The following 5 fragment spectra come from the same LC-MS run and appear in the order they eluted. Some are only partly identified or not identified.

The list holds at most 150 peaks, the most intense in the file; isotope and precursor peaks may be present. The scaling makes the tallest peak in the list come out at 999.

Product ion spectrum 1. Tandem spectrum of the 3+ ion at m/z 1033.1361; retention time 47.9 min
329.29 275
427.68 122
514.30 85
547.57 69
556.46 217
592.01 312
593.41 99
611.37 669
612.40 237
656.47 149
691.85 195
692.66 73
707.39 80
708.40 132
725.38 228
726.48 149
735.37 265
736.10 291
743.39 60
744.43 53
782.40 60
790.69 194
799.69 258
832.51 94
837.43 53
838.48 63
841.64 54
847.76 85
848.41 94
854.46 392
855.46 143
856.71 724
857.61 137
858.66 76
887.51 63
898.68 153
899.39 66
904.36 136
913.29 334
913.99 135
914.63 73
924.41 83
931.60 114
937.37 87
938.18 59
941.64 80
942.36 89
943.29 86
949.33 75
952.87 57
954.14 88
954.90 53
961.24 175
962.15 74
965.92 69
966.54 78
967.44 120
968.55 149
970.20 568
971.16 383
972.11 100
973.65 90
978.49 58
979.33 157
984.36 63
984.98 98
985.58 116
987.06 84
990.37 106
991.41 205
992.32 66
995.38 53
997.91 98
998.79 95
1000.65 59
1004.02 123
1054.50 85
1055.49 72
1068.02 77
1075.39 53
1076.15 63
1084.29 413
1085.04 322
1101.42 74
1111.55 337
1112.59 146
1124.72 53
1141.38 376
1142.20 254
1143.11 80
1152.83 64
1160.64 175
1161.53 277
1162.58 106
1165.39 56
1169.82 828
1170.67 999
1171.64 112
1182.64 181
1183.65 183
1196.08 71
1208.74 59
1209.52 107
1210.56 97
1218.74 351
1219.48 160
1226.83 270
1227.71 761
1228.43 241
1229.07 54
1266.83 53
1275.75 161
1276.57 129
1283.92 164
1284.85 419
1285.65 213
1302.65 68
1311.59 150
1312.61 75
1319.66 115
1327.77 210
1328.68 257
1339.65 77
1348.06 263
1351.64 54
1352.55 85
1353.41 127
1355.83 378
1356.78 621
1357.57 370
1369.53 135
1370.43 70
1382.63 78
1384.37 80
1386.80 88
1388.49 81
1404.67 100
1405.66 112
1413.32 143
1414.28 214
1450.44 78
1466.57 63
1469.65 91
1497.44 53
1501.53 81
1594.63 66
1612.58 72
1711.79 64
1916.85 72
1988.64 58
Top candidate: AGGSNGSNN[Deamidated]GNNNNLNQSAEAGSIENPGKPGR 30% or AGGSN[Deamidated]GSNNGNNNNLNQSAEAGSIENPGKPGR 15% or AGGSNGSNNGN[Deamidated]NNNLNQSAEAGSIENPGKPGR 15% or AGGSNGSNNGNNN[Deamidated]NLNQSAEAGSIENPGKPGR 10%
Localization is not certain.
Labelled peaks for the leading candidate:
329.29 → y3
514.30 → y5
556.46 → y11++
592.01 → y12++
593.41 → y6-H2O
611.37 → y6
612.40 → y6 M+1
656.47 → y13++
691.85 → y14++
707.39 → y7-H2O
708.40 → y7-NH3
725.38 → y7
735.37 → y15++
799.69 → y16++
837.43 → y8-NH3
854.46 → y8
855.46 → y8 M+1
856.71 → y17++ or y25+++
913.29 → y18++
967.44 → y9
970.20 → y19++
1054.50 → y10
1055.49 → y10 M+1
1084.29 → y21++
1111.55 → y11
1112.59 → y11 M+1
1141.38 → y22++
1169.82 → y23++
1182.64 → y12
1311.59 → y13
1312.61 → y13 M+1
1327.77 → y26++
1355.83 → y27++
1369.53 → b15-NH3
1370.43 → b15-NH3 M+1
1382.63 → y14
1413.32 → y28++
1469.65 → y15
1711.79 → y17

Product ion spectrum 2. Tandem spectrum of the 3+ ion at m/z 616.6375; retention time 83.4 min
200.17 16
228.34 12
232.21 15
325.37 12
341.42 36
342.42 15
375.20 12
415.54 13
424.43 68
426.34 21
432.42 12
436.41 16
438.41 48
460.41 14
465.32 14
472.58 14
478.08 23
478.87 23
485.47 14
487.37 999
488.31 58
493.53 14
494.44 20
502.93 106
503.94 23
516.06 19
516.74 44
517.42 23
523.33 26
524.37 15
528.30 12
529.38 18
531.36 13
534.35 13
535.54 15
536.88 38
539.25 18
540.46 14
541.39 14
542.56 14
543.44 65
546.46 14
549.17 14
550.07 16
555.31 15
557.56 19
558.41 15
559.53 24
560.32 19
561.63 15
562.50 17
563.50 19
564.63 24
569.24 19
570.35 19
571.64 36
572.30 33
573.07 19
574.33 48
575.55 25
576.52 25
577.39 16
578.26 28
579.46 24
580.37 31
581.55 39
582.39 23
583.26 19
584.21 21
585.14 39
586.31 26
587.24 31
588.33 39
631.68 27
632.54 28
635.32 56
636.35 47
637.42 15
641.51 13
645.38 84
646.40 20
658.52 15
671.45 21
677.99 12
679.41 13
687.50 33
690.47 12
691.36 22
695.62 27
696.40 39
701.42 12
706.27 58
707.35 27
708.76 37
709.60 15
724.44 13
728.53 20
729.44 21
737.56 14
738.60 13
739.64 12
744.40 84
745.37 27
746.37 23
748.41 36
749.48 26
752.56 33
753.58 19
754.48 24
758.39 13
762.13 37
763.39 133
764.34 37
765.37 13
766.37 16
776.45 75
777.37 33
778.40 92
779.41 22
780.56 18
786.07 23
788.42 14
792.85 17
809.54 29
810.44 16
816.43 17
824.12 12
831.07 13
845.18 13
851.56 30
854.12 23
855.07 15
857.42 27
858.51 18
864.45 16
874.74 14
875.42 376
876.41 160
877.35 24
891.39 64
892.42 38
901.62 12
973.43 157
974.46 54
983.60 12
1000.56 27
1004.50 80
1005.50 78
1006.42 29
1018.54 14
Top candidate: ELRDDFVPLGNC[Carbamidomethyl]SPTK 99%
Precursor mass error: +1.3 ppm; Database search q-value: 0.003; Taxon: Drosophila melanogaster; Peptide ends: one end was not made by the enzyme
Labelled peaks:
487.37 → y9++
706.27 → y6
707.35 → y6 M+1
763.39 → y7
764.34 → y7 M+1
776.45 → b6
777.37 → b6 M+1
857.42 → b7-H2O
858.51 → b7-H2O M+1
875.42 → b7
973.43 → y9
974.46 → y9 M+1

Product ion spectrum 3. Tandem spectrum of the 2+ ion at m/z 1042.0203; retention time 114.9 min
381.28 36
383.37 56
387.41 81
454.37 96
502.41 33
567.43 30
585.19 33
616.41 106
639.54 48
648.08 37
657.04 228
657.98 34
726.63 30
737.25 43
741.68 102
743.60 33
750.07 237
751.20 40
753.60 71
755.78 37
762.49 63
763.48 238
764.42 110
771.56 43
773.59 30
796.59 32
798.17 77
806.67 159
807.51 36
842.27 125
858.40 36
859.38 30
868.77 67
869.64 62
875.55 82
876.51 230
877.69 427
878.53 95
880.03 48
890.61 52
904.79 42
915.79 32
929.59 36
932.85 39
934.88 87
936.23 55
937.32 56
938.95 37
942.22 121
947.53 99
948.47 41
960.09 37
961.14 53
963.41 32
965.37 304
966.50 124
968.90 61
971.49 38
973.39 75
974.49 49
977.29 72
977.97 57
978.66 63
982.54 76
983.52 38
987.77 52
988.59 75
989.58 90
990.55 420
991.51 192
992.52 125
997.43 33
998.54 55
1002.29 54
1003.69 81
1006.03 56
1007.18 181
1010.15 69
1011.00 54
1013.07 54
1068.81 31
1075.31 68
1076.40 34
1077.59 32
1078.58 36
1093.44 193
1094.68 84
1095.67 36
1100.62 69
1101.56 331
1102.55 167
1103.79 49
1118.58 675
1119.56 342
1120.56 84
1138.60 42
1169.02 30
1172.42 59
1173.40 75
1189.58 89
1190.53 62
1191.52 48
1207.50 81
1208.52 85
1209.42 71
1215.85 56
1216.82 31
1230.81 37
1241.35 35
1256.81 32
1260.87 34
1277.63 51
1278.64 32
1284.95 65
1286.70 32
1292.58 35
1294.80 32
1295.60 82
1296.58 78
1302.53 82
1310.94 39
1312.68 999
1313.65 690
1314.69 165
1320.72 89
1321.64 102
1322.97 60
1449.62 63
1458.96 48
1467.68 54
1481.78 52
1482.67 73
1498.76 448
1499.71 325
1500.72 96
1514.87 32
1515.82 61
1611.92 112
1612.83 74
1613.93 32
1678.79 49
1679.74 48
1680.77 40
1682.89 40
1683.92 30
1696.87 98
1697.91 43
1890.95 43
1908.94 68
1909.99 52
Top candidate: EAEAALWH[Carbamidomethyl]QNLFNDLVR 90%
Precursor mass error: -1.1 ppm; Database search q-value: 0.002; Taxon: Drosophila melanogaster
Labelled peaks:
387.41 → y3
502.41 → y4
585.19 → b6
616.41 → y5
657.04 → y10++
750.07 → y11++
763.48 → y6
764.42 → y6 M+1
806.67 → y12++
842.27 → y13++
876.51 → y7
877.69 → y14++
942.22 → y15++
947.53 → b8-H2O
948.47 → b8-H2O M+1
965.37 → b8
966.50 → b8 M+1
990.55 → y8
991.51 → y8 M+1
1093.44 → b9
1100.62 → y9-H2O
1101.56 → y9-NH3
1102.55 → y9-NH3 M+1
1118.58 → y9
1119.56 → y9 M+1
1189.58 → b10-H2O
1207.50 → b10
1295.60 → y10-NH3
1296.58 → y10-NH3 M+1
1302.53 → b11-H2O
1312.68 → y10
1313.65 → y10 M+1
1320.72 → b11
1449.62 → b12-H2O
1467.68 → b12
1481.78 → y11-NH3
1498.76 → y11
1499.71 → y11 M+1
1611.92 → y12
1612.83 → y12 M+1
1678.79 → b14-H2O
1682.89 → y13
1683.92 → y13 M+1
1696.87 → b14
1697.91 → b14 M+1
1890.95 → b16-H2O
1908.94 → b16
1909.99 → b16 M+1

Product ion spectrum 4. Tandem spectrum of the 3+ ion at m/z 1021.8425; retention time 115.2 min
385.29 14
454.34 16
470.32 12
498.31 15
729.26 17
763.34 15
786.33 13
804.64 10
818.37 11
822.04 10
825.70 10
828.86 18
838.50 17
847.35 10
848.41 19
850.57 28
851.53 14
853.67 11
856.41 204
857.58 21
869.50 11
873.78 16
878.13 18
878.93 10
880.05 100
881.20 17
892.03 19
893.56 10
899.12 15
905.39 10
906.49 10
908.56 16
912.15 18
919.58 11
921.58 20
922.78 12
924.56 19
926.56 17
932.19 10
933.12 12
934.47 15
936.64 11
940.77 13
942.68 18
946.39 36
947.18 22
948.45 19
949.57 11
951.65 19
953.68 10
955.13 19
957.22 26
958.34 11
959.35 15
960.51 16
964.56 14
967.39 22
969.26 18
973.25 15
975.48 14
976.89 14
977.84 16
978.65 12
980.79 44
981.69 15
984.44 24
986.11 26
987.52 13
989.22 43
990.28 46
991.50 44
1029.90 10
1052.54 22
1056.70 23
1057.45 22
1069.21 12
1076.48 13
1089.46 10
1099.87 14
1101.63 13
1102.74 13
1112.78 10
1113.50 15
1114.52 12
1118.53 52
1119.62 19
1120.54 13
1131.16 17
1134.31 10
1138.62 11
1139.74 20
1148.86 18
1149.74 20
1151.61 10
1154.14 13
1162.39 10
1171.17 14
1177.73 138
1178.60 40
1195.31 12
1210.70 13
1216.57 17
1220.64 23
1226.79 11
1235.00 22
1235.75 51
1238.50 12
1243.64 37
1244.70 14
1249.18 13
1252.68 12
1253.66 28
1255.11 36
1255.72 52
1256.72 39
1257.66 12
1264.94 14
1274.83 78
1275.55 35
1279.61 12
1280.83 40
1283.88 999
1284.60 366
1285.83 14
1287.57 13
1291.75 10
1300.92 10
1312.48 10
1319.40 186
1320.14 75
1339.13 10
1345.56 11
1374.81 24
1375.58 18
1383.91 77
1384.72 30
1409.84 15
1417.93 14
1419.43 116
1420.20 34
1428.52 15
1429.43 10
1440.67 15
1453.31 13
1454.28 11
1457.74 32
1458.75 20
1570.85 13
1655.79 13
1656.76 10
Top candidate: ILAEAPDGGQVEEVSDTVDTWHFIH[Carbamidomethyl]LK 50% or ILAEAPDGGQVEEVSDTVD[Carbamidomethyl]TWHFIHLK 10% or ILAEAPDGGQVEEVSDTVDTWH[Carbamidomethyl]FIHLK 10%
Localization is not certain.
Labelled peaks for the leading candidate:
856.41 → b17++ or y22+++
880.05 → y23+++
1056.70 → y17++
1177.73 → y20++
1235.00 → y21++
1253.66 → y9
1283.88 → y22++
1319.40 → y23++
1374.81 → y24-H2O++
1383.91 → y24++
1419.43 → y25++

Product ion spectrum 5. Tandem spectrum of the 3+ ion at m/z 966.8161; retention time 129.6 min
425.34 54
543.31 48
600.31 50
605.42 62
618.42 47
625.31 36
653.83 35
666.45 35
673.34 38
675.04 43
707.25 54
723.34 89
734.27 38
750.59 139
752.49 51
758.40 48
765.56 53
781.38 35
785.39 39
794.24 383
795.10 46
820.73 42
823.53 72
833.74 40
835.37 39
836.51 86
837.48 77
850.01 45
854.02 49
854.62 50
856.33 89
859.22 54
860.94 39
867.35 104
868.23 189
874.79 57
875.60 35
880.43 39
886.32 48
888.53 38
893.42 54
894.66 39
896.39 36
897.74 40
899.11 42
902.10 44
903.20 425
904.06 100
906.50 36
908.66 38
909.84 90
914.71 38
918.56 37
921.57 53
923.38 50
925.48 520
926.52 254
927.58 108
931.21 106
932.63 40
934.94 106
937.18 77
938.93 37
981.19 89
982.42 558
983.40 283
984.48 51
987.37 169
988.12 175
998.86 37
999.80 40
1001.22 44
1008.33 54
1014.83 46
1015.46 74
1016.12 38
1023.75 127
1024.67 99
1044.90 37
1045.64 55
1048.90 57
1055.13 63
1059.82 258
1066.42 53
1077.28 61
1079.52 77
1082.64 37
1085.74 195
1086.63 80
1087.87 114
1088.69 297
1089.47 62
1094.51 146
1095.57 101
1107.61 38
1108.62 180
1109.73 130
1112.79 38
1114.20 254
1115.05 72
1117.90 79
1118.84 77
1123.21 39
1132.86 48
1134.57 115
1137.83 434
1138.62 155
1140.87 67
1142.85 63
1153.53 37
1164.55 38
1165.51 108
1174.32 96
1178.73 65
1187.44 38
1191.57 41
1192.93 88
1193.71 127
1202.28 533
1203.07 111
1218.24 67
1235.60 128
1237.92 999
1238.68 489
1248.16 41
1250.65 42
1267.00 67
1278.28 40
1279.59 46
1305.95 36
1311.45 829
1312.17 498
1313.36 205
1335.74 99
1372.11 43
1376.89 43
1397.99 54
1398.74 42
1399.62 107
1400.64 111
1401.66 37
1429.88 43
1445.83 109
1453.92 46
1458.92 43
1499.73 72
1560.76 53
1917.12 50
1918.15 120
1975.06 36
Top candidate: NYFAEVEQIAFSPAH[Carbamidomethyl]LVPGVEPSPDK 55% or NYFAEVEQIAFSPAHLVPGVE[Carbamidomethyl]PSPDK 10%
Localization is not certain.
Labelled peaks for the leading candidate:
543.31 → y5
625.31 → b5
750.59 → y14++
794.24 → y15++
835.37 → b7-H2O
867.35 → y16++
903.20 → y17++
925.48 → y9
926.52 → y9 M+1
981.19 → b8
987.37 → b17++
1023.75 → y19++
1087.87 → y20++
1094.51 → b9
1095.57 → b9 M+1
1114.20 → b20++
1137.83 → y21++ or y11
1165.51 → b10
1178.73 → b21++
1202.28 → y22++
1237.92 → y23++
1311.45 → y24++
1399.62 → b12
1400.64 → b12 M+1
1499.73 → y14
1918.15 → y18

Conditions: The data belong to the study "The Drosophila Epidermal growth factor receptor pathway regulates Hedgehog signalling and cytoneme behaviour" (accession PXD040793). The biological material was derived from Drosophila melanogaster. Enzyme used for proteolysis: trypsin. Spectra were acquired by CID fragmentation; the instrument was LTQ Orbitrap Velos. Fragment tolerance: 0.5 m/z.